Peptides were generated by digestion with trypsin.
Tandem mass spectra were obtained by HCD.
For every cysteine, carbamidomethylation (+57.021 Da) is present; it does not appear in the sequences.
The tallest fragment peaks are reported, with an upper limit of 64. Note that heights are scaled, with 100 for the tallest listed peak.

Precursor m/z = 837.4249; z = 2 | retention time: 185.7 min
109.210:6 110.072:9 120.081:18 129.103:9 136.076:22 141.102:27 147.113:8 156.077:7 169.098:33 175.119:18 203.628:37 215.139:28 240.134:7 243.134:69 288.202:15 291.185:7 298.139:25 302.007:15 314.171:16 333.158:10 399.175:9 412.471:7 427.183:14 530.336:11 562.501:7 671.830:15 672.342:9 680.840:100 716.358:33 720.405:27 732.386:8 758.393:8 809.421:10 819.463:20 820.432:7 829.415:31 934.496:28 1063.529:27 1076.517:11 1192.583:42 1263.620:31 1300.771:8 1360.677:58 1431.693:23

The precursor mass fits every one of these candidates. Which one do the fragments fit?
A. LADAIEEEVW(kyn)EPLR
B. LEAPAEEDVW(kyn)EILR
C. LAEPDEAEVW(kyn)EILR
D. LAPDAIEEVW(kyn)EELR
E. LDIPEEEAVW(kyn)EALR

Final answer: B, LEAPAEEDVW(kyn)EILR.

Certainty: high
Annotated peaks: {"internal AP-CO": 141.102, "internal AP": 169.098, "y1": 175.119, "a2": 215.139, "internal APA": 240.134, "b2": 243.134, "y2": 288.202, "internal EAP": 298.139, "b3": 314.171, "internal PAEE": 427.183, "y4": 530.336, "y11-H2O^2": 671.830, "y11^2": 680.840, "y12^2": 716.358, "y5": 720.405, "y6": 819.463, "y7": 934.496, "y8": 1063.529, "y9": 1192.583, "y10": 1263.620, "y11": 1360.677, "y12": 1431.693}